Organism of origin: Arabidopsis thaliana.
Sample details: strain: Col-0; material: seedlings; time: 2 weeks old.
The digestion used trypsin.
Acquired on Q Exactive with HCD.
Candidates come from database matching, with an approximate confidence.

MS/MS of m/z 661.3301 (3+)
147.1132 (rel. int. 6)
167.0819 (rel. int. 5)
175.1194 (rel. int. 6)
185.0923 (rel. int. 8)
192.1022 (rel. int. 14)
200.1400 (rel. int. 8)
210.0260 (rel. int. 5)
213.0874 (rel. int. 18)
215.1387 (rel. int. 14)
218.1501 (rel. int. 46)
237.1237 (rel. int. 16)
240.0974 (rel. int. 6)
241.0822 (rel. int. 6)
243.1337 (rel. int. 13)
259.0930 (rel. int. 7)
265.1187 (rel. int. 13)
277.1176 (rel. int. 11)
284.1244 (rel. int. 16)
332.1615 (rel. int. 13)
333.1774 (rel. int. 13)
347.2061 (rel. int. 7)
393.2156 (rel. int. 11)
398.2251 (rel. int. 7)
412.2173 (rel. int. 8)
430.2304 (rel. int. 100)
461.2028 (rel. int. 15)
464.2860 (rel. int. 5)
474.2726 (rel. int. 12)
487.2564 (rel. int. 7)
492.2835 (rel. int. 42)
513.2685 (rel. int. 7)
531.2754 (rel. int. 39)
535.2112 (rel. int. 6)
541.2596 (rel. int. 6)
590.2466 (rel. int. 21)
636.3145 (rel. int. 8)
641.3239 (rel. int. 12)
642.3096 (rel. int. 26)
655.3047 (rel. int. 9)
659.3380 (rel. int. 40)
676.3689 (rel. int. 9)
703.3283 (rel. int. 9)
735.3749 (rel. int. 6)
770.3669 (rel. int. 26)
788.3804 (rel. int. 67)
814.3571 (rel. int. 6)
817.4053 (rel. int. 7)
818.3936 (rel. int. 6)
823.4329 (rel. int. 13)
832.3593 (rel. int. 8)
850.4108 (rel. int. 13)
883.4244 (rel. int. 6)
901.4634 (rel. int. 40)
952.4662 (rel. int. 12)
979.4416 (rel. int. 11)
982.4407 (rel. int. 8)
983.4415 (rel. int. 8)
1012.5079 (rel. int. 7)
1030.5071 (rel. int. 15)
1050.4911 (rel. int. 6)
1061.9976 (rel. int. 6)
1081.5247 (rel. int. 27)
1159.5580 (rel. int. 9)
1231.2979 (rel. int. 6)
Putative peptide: YTKVPSFEELEQTPDAK [0.99]
PTMs: none | Calculated monoisotopic mass: 1980.9680 Da | Error: +0.2 ppm | Explained intensity: 81% | Backbone bonds with an ion: 14 of 16 | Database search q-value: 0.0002 | Measured neutral mass: 1980.968 Da | Order taken from the database: Y1-T2, P5-S6
Labelled peaks: 430.2304 (y4); 788.3804 (y7); 218.1501 (y2); 492.2835 (b4); 901.4634 (y8); 659.3380 (y6); 531.2754 (y5); 1081.5247 (b9); 642.3096 (y6-NH3); 770.3669 (y7-H2O); 590.2466 (internal-PSFEE); 213.0874 (internal-PD); 237.1237 (a2); 284.1244 (internal-PDA); 461.2028 (internal-PSFE); 1030.5071 (y9); 215.1387 (internal-EL-CO); 333.1774 (y3); 823.4329 (b7); 332.1615 (internal-PSF); 243.1337 (internal-EL); 265.1187 (b2); 474.2726 (b4-H2O); 641.3239 (y6-H2O); 277.1176 (internal-FE); 393.2156 (b3); 1159.5580 (y10); 703.3283 (internal-PSFEEL); 676.3689 (b6); 185.0923 (internal-PS); 200.1400 (y2-H2O); 412.2173 (b7(2+)); 1012.5079 (y9-H2O); 259.0930 (internal-EE); 513.2685 (y5-H2O); 541.2596 (b9(2+)); 147.1132 (y1); 241.0822 (internal-EE-H2O); 167.0819 (internal-PS-H2O); 464.2860 (a4)